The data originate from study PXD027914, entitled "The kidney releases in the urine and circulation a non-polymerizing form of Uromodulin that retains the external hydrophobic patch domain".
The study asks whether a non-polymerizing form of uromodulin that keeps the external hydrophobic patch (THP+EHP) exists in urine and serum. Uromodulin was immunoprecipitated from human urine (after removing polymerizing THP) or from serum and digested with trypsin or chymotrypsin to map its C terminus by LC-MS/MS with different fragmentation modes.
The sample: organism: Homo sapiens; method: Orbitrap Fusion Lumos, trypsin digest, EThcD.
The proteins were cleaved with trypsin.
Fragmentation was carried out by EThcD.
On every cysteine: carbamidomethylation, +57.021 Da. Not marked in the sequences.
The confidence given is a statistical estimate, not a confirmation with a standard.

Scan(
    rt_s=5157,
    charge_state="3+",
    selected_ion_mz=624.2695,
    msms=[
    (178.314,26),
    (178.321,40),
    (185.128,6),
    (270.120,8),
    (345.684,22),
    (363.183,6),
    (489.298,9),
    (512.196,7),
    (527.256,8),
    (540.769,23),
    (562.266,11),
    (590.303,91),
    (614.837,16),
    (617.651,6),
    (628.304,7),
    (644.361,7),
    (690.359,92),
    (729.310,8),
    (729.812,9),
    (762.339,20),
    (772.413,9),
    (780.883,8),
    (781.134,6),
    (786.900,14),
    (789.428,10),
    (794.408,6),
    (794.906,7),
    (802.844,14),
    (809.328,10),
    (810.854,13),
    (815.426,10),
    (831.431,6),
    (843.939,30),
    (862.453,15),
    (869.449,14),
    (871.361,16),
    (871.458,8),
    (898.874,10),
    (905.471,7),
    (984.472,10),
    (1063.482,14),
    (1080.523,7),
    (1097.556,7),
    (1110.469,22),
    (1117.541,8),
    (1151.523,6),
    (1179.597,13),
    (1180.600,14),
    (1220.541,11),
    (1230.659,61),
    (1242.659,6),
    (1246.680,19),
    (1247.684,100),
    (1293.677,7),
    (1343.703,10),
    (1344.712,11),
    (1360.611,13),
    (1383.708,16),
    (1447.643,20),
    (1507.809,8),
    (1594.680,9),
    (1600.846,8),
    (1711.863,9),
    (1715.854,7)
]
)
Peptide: YSFFCSFPGHISM(ox)M(ox)K [99%]
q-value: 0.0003 | Measured neutral mass: 1869.787 Da
Fragment annotation:
- 512.196: z4
- 562.266: c4
- 729.310: z12(2+)
- 729.812: z12(2+) isotope
- 762.339: z6
- 802.844: z13(2+)
- 809.328: c6
- 810.854: y13(2+)
- 871.361: c14(2+)
- 1063.482: z9
- 1110.469: c9
- 1151.523: z10+H
- 1360.611: c11
- 1447.643: c12
- 1594.680: c13